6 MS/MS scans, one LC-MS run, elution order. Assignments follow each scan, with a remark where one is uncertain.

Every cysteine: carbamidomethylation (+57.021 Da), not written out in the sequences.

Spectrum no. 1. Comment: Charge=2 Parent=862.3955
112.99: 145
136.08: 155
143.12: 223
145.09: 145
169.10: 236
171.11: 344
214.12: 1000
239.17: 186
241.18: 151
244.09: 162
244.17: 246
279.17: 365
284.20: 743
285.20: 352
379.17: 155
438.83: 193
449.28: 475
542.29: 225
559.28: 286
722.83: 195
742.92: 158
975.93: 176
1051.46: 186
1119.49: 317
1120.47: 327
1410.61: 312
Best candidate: AAAVSGFSDSSSN[Deamidated]GPGSPK, tentative / AAAVSGFSDSSSNGPGSPK at M+1, doubtful
Peaks accounted for (top candidate): y2 (244.17); y6 (542.29); y12 (1120.47); b3 (214.12)

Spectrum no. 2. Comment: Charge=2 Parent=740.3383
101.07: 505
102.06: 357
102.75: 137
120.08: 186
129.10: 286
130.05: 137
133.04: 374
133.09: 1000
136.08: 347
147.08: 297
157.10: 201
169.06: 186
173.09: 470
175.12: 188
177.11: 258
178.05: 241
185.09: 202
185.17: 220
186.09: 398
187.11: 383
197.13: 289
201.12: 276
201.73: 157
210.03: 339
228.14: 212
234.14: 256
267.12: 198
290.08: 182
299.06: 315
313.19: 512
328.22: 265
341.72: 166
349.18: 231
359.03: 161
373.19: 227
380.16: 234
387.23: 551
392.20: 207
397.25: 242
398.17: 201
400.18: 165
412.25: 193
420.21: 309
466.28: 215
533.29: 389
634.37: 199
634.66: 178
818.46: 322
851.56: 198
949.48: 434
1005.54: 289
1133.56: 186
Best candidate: ANCEGETLALADSK at M+1, leaning / AN[Deamidated]CEGETLALADSK, doubtful
Peaks accounted for (top candidate): y2 (234.14); y3 (349.18); y4 (420.21); y5 (533.29); y8 (818.46); y11 (1133.56); b2 (186.09); y1-18 (129.10); b2-17 (169.06); immonium E (102.06); immonium C(cam) (133.04)

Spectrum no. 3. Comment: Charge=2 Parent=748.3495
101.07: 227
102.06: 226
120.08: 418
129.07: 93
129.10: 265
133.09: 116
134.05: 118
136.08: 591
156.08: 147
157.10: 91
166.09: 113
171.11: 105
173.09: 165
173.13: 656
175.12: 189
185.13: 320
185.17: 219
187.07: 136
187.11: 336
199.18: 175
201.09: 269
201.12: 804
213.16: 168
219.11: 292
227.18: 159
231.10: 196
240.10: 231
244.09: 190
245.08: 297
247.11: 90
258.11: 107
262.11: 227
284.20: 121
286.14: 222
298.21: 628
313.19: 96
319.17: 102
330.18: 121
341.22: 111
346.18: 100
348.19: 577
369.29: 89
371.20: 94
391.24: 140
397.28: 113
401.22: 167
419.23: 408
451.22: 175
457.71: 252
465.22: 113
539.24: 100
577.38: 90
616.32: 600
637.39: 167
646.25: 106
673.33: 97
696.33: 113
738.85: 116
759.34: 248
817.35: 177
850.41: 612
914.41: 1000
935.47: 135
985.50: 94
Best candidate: TVFAYPGGASM[Oxidation]EIH, leaning
Peaks accounted for: y1 (156.08); y8 (817.35); y9 (914.41); y9(2+) (457.71); y10(2+) (539.24); b2 (201.12); b3 (348.19); b4 (419.23); y7-64 (696.33); y9-64 (850.41); b3-18 (330.18); b4-18 (401.22); a2 (173.13); a4 (391.24); immonium E (102.06); immonium F (120.08); immonium Y (136.08)

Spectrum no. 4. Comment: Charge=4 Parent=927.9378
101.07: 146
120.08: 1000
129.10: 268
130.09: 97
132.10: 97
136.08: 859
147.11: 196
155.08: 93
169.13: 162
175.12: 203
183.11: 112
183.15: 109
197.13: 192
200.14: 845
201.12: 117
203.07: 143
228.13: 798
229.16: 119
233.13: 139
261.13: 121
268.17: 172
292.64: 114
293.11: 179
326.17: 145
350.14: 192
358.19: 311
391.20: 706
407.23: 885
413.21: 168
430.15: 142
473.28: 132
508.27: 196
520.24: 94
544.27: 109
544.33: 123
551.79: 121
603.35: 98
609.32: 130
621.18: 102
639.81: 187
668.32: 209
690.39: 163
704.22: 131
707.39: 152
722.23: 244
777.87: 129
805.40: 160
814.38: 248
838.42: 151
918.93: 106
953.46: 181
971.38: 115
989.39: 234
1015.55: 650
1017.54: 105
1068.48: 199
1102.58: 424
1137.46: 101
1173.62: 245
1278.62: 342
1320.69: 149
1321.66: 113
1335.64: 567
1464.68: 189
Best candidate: SDDGMDTPVAPGSSSKPADDSQAGLFASPLDSPVPYK at M+2, fairly confident
Peaks accounted for: y1 (147.11); y3 (407.23); y5 (603.35); y6 (690.39); y7 (805.40); y9 (1015.55); y9(2+) (508.27); y10 (1102.58); y10(2+) (551.79); y11 (1173.62); y12 (1320.69); b2 (203.07); b6 (621.18); b7 (722.23); b10 (989.39); b24(2+) (1137.46); y1-18 (129.10); y1-17 (130.09); b7-18 (704.22); b10-18 (971.38); internal-PG (155.08); internal-PV-28 (169.13); internal-PV (197.13); internal-PY-28 (233.13); internal-PY (261.13); internal-PVA (268.17); internal-PLD (326.17); internal-DTPV (413.21); internal-PLDSPV (609.32); immonium Q (101.07); immonium F (120.08); immonium Y (136.08)

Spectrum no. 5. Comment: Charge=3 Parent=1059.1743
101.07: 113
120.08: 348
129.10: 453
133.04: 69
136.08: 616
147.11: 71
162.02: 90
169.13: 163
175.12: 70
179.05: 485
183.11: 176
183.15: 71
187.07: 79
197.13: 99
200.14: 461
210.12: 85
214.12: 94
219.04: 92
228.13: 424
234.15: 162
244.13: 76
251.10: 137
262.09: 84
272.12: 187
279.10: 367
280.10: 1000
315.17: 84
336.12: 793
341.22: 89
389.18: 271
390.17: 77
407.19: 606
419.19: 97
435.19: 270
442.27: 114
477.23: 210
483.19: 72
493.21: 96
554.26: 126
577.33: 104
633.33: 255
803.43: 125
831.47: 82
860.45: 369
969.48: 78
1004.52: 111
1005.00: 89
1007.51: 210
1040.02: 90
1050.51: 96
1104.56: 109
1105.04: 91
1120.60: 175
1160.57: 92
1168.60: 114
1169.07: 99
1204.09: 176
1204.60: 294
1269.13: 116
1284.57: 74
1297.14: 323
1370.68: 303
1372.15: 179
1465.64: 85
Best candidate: YDGVFGEAQEAARAPVYDDLFGGLGVNESK at M+1, confident
Peaks accounted for: y1 (147.11); y2 (234.15); y4 (477.23); y6 (633.33); y8 (803.43); y9 (860.45); y10 (1007.51); y11 (1120.60); y19(2+) (1004.52); y20(2+) (1040.02); y21(2+) (1104.56); y22(2+) (1168.60); y23(2+) (1204.09); y25(2+) (1297.14); y26(2+) (1370.68); b2 (279.10); b3 (336.12); b4 (435.19); y1-18 (129.10); a2 (251.10); a4 (407.19); internal-PV-28 (169.13); internal-GE (187.07); internal-PV (197.13); internal-VN (214.12); internal-GGL (228.13); internal-DGV (272.12); internal-DGVF (419.19); immonium Q (101.07); immonium F (120.08); immonium Y (136.08); y23(2+) M+1 (1204.60)

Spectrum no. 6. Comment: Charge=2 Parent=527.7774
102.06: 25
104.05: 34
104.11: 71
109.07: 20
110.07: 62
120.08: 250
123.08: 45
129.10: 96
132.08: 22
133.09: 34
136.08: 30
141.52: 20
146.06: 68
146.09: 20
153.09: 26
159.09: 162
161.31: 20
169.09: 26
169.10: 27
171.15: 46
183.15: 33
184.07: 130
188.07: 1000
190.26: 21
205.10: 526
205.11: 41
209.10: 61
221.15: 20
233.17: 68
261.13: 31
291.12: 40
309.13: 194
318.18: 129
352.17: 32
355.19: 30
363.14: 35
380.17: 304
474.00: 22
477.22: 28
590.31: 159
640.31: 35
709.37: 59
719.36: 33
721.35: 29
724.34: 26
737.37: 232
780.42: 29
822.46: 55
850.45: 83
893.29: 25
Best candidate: NGHAPIFLW, confident
Peaks accounted for: y1 (205.10); y2 (318.18); b3 (309.13); b4 (380.17); b5 (477.22); b6 (590.31); b7 (737.37); b8 (850.45); b3-18 (291.12); b4-17 (363.14); b7-18 (719.36); a4 (352.17); a7 (709.37); a8 (822.46); internal-AP (169.10); internal-HA (209.10); immonium H (110.07); immonium F (120.08); immonium W (159.09)

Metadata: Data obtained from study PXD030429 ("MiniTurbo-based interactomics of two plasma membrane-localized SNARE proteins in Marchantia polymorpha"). In terms of species, the sample is from Marchantia polymorpha. Proteolysis: trypsin. The fragmentation method was HCD, and the measurements were made on Q Exactive.